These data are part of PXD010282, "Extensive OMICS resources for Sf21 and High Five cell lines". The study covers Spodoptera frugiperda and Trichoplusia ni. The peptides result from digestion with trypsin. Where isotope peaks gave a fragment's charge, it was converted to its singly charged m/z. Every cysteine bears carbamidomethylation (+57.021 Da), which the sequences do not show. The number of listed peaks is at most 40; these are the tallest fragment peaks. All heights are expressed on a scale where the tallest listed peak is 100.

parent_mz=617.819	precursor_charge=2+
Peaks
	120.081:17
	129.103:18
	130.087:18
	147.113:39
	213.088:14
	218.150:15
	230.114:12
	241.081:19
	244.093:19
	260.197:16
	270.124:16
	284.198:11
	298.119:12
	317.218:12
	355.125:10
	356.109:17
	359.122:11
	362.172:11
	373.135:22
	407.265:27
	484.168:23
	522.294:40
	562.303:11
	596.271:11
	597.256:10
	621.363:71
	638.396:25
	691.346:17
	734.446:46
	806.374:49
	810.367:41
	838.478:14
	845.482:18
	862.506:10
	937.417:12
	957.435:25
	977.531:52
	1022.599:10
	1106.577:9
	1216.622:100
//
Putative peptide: QEDQIVDFIK
P(correct): 0.99
Mods: none
Chemical formula: C55H87N13O19
Theoretical neutral mass: 1233.6241 Da
Explained intensity: 65%
Bonds covered: 9 of 9
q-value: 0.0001
Organism: Trichoplusia ni
Labelled peaks: 120.081 = immonium F, 129.103 = y(1)-H2O, 130.087 = y(1)-NH3, 147.113 = y(1), 230.114 = a(2), 241.081 = b(2)-NH3, 244.093 = int(DQ), 260.197 = y(2), 355.125 = b(3)-H2O, 356.109 = b(3)-NH3, 362.172 = int(VDF), 373.135 = b(3), 407.265 = y(3), 484.168 = b(4)-NH3, 522.294 = y(4), 596.271 = b(5)-H2O, 597.256 = b(5)-NH3, 621.363 = y(5), 734.446 = y(6), 810.367 = b(7)-H2O, 845.482 = y(7)-NH3, 862.506 = y(7), 957.435 = b(8)-H2O, 977.531 = y(8), 1106.577 = y(9)